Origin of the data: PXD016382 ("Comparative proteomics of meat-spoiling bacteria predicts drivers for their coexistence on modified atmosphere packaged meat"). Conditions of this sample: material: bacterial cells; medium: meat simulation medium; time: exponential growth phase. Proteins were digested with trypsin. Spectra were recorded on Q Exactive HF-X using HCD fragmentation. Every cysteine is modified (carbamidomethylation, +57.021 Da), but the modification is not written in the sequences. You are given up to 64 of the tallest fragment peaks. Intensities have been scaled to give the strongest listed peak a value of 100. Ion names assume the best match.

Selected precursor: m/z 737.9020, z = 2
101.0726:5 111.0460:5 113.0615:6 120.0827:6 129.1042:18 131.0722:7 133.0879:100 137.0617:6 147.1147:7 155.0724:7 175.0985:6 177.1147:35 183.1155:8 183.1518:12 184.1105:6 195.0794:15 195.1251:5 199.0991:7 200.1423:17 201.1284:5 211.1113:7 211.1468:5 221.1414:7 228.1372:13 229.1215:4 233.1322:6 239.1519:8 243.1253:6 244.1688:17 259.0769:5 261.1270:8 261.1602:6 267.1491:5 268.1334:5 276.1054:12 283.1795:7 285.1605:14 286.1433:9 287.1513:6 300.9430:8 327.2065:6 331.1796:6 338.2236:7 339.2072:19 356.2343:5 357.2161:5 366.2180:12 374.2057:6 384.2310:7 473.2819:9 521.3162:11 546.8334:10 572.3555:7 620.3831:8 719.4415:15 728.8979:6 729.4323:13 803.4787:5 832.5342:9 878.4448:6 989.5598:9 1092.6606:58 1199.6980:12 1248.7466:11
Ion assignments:
ion	m/z
y1 +K	147.1147
y2 +P	244.1688
y7	803.4787
y8 +W	989.5598
y10 +PI	1199.6980
b2 +QM(ox)	276.1054
y1-H2O	129.1042
b2-NH3	259.0769
a1	101.0726
parent-H2O++	728.8979
imm. F	120.0827
Putative peptide: QM(ox)PIWIDAFLPK (0.90)
Modifications: oxidation on M2 | Chemical formula: C71H107N15O17S | Matched intensity: 14% | Backbone bonds with an ion: 5 of 11 | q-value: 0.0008 | Protein's organism: Brochothrix thermosphacta | Measured neutral mass: 1473.789 Da
Likely also present: QVGVPYIVVFLNK, charge 2, m/z 738.45; its peaks: b2 228.1372, y2 261.1602, b3 285.1605, b4 384.2310, y4 521.3162, y5 620.3831, y9 1092.6606, y11 1248.7466